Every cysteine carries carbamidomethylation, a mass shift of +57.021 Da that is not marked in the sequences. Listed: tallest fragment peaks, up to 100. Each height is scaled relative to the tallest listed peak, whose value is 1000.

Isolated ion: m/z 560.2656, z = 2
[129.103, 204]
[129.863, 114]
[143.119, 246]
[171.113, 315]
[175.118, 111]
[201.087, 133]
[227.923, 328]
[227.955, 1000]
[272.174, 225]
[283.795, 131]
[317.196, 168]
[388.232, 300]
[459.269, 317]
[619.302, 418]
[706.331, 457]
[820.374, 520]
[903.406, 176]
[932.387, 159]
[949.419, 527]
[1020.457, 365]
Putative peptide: VAENSCAAAAR
Confidence: 99%
Error: +2.5 ppm
Bonds covered: 9 of 10
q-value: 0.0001
From protein: Testis-specific Y-encoded-like protein 4 (Tspyl4, Q8VD63)
Location: 70-80
Residues the ladder does not order: none
Peak annotations:
175.118  y1
317.196  y3
388.232  y4
459.269  y5
619.302  y6
706.331  y7
820.374  y8
949.419  y9
1020.457  y10
171.113  b2
932.387  y9-NH3
143.119  a2
201.087  internal AE

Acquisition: The study covers Mus musculus and Heterocephalus glaber. For digestion, trypsin was used. Run on Orbitrap Exploris 480, fragmented with HCD.